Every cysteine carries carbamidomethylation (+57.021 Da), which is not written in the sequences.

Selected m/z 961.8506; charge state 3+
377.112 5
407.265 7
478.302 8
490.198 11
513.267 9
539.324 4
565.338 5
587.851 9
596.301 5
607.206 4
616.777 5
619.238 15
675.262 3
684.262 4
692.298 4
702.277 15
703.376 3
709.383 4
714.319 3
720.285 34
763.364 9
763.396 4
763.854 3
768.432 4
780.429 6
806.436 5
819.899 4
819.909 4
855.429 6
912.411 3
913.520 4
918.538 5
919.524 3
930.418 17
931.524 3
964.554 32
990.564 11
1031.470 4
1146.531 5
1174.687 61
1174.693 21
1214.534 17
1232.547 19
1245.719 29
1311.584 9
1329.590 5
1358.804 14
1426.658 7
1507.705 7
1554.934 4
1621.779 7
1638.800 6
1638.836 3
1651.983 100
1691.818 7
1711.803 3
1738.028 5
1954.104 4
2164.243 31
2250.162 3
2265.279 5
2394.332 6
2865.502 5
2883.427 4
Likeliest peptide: TCDIETPITNSPPVIAPLPVFYTIPK
Probability correct: 99%
Alternative assignments: none
Elemental formula: C134H211N29O39S
Monoisotopic mass: 2882.5140 Da
Precursor mass error: +5.5 ppm
Intensity explained: 77%
Bonds covered: 15 of 25
Observed mass: 2882.530 Da
Stretches of unproven order: T1-D3, P7-I8, N10-S11, P19-V20, F21-K26
Annotation: 377.11 = b3; 407.27 = PPVI internal; 478.30 = PPVIA internal; 490.20 = b4; 513.27 = PITNS internal; 539.32 = y9^2+; 587.85 = y10^2+; 619.24 = b5; 702.28 = b6-18; 720.29 = b6; 768.43 = y6; 912.41 = b8-18; 930.42 = b8; 964.55 = y8; 1031.47 = b9; 1174.69 = y10; 1214.53 = b11-18; 1232.55 = b11; 1245.72 = y11; 1311.58 = b12-18; 1329.59 = b12; 1358.80 = y12; 1426.66 = b13; 1507.71 = b14-18; 1554.93 = y14; 1621.78 = b15-17; 1638.80 = b15; 1651.98 = y15; 1691.82 = b16-18; 1954.10 = y18; 2164.24 = y20; 2265.28 = y21; 2394.33 = y22

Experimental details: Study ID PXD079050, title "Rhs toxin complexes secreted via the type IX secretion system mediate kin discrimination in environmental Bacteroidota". Source species: Chryseobacterium nematophagum. Recorded for this sample: material: culture supernatant (secreted proteins); genotype: wild type; time: overnight culture; extract: TCA precipitation. Enzyme used for proteolysis: trypsin. Instrument: timsTOF HT.